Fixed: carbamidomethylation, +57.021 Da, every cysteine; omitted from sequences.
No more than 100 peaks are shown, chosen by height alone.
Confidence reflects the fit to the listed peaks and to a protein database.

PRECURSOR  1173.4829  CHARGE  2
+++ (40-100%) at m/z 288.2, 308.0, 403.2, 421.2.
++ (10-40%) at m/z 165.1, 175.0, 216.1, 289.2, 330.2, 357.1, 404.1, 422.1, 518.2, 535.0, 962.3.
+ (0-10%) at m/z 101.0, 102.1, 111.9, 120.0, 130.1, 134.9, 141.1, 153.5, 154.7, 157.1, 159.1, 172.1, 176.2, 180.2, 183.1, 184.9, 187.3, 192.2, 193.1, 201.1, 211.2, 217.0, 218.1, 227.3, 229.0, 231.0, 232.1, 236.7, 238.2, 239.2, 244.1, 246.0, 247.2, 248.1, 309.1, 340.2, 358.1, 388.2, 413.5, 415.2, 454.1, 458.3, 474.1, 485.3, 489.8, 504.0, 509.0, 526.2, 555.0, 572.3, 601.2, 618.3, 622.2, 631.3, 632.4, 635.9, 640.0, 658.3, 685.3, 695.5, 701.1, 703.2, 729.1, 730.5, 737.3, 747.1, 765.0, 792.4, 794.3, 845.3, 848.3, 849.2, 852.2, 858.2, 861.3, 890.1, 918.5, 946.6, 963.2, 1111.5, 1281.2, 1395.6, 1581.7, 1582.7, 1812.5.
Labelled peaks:
* 175.0 = y1 +R
* 288.2 = y2 +I
* 403.2 = y3 +D
* 631.3 = y5 +ID
* 848.3 = y7 +GC
* 962.3 = y8 +N
* 1395.6 = y13
* 1581.7 = y14 +W
* 308.0 = b2 +M[Oxidation]C
* 421.2 = b3 +I
* 535.0 = b4 +N
* 765.0 = b6 +TE
* 157.1 = y1-H2O
* 618.3 = b5-H2O
* 747.1 = b6-H2O
* 737.3 = a6
* 518.2 = y4 or b4-NH3
* 159.1 = imm W
* 404.1 = y3 M+1
* 422.1 = b3 M+1
* 963.2 = y8 M+1
* 1582.7 = y14 M+1
Possible sequences: {"M[Oxidation]CINTEWGGFGDNGCIDDIR": 0.99}
Monoisotopic mass: 2344.9511 Da
Explained intensity: 54%
Bond coverage: 11 of 19
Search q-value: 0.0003
Observed mass: 2344.951 Da

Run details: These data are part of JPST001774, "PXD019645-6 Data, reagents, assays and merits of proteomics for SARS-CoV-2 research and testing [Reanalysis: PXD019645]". Cell line lysates digested to peptides, analysed on an Orbitrap Fusion Lumos; includes stable isotope labelled and PRM assays; these runs are reprocessed search results. Peptides were generated by digestion with trypsin. The mass spectrometer used for acquisition was Orbitrap Fusion Lumos. Fragments were measured at unit resolution, so match them within 0.5 m/z.